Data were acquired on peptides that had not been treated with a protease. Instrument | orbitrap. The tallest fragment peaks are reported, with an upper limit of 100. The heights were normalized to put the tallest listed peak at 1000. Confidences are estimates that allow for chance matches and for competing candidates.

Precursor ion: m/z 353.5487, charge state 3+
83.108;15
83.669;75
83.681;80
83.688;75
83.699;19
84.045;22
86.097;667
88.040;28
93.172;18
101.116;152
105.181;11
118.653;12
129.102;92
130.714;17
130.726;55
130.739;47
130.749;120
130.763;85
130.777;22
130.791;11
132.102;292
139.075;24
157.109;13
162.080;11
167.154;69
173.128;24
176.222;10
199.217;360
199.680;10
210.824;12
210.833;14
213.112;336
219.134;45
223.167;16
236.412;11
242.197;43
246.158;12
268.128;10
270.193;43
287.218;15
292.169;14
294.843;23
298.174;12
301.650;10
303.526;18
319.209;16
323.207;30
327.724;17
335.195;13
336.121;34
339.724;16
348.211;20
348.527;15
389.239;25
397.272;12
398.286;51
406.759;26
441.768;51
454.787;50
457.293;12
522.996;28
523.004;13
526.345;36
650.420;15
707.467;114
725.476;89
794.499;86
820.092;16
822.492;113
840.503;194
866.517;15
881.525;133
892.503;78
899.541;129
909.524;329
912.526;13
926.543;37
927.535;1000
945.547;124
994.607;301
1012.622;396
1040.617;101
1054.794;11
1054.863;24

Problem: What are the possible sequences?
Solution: RIKQKADSL
Certainty: confident, 99%

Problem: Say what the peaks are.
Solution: 84.045 [immonium Q-17]; 86.097 [immonium L/I]; 88.040 [immonium D]; 132.102 [y1]; 219.134 [y2]; 242.197 [a2]; 270.193 [b2]; 319.209 [b5-17^2]; 327.724 [b5^2]; 398.286 [b3]; 526.345 [b4]; 707.467 [b6-18]; 725.476 [b6]; 822.492 [b7-18]; 840.503 [b7]; 899.541 [a8]; 909.524 [b8-18]; 927.535 [b8]

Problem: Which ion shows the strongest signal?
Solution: That peak, m/z 927.535, is b8: the first 8 residues (RIKQKADS), charge 1+.